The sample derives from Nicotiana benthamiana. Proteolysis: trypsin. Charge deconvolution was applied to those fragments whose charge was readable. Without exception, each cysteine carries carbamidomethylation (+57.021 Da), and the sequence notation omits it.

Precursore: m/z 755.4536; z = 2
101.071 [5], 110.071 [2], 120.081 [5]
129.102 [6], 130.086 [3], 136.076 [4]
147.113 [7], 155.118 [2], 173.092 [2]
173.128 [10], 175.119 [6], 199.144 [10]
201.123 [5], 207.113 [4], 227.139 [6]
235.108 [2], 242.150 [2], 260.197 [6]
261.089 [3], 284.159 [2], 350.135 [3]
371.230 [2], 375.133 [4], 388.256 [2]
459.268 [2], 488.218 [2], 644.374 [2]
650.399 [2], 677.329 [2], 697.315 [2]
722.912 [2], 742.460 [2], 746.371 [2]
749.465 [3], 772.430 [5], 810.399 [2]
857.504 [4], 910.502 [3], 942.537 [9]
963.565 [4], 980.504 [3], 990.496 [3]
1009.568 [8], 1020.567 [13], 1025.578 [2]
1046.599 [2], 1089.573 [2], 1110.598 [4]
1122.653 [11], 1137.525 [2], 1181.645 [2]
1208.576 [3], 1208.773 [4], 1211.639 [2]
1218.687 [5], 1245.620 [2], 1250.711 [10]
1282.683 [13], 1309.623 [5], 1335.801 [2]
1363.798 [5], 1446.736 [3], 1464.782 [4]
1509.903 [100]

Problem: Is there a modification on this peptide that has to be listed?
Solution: No.

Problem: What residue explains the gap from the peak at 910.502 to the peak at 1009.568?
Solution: A residue mass of 99.068, that of valine (V), matches the observed gap of 99.066.

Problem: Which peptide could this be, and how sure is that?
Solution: ATEPLRLEVIQLK
Match probability: 99%

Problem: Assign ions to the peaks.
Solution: 101.071 immonium Q; 129.102 y1-18; 130.086 y1-17; 147.113 y1; 173.092 b2; 260.197 y2; 371.230 y3-17; 388.256 y3; 910.502 b8; 1009.568 b9; 1122.653 b10; 1208.773 y10; 1250.711 b11; 1335.801 a12; 1363.798 b12; 1509.903 precursor

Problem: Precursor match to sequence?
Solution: The calculated m/z equals 755.4536; accordingly, the error equals 0.0 ppm.

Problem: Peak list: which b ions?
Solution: b2, b8, b9, b10, b11 and b12.

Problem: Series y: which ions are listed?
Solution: y1, y2, y3 and y10.